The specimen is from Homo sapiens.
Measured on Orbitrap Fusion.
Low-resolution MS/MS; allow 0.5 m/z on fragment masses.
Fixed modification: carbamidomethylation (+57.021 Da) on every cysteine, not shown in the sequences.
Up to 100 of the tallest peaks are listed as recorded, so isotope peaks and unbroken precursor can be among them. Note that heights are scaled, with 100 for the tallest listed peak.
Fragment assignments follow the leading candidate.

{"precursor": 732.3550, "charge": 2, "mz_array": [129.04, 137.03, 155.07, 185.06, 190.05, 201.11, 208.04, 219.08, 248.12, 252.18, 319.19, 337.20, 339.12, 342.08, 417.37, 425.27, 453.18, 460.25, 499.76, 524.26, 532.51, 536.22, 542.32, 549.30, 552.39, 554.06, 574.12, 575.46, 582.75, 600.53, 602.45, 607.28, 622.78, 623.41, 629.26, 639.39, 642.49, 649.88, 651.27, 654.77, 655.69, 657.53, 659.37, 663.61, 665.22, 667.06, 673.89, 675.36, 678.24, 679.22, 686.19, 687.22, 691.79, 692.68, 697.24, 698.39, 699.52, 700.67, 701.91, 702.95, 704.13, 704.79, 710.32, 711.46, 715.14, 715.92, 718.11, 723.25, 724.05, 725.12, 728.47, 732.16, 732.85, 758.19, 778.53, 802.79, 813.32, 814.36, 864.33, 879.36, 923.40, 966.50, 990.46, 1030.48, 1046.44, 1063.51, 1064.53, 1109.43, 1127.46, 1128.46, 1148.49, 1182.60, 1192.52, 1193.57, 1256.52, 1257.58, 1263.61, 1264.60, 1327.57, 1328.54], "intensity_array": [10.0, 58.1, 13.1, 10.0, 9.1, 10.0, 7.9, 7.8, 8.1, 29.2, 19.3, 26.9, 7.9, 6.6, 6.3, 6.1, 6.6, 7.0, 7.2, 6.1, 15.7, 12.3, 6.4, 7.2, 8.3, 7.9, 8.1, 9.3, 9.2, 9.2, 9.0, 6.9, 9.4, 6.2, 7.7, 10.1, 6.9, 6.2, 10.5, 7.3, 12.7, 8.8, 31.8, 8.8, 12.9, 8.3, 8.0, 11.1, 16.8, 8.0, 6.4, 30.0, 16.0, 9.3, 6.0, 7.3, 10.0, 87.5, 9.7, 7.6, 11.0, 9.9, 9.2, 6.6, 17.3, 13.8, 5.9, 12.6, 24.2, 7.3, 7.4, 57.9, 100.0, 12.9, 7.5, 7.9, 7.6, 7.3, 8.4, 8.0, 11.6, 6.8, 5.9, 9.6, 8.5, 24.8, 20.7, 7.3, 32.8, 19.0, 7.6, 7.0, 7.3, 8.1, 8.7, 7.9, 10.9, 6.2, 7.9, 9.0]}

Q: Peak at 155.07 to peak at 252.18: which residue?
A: The spacing of 97.11 matches proline (P), whose residue mass is 97.05.

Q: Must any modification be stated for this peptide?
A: Yes, report a heavy SILAC label on K1, oxidation on M9 and a heavy SILAC label on K13.

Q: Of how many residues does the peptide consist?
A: Length: 13 residues.

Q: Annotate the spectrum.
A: 155.07 (y1 +K[+8.0142]); 252.18 (y2 +P); 339.12 (y3 +S); 453.18 (y4 +N); 715.14 (y6 +DM[+15.9949]); 814.36 (y7 +V); 1030.48 (y9 +SE); 1127.46 (y10 +P); 1256.52 (y11 +E); 1327.57 (y12 +A); 208.04 (b2 +K[+8.0142]A); 337.20 (b3 +E); 864.33 (b8); 137.03 (y1-H2O); 697.24 (y6-H2O); 1109.43 (y10-H2O); 190.05 (b2-H2O); 319.19 (b3-H2O); 417.37 (b4-NH3); 723.25 (precursor-H2O++); 1128.46 (y10 isotope); 1257.58 (y11 isotope)

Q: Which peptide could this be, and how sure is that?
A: K[+8.0142]AEPSEVDM[+15.9949]NSPK[+8.0142]
Confidence: 0.99

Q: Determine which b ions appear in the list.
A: b2, b3 and b8.

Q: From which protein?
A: Nucleolar RNA helicase 2 (DDX21, Q9NR30), residues 61 to 73.

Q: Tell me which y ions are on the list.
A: y1, y2, y3, y4, y6, y7, y9, y10, y11 and y12.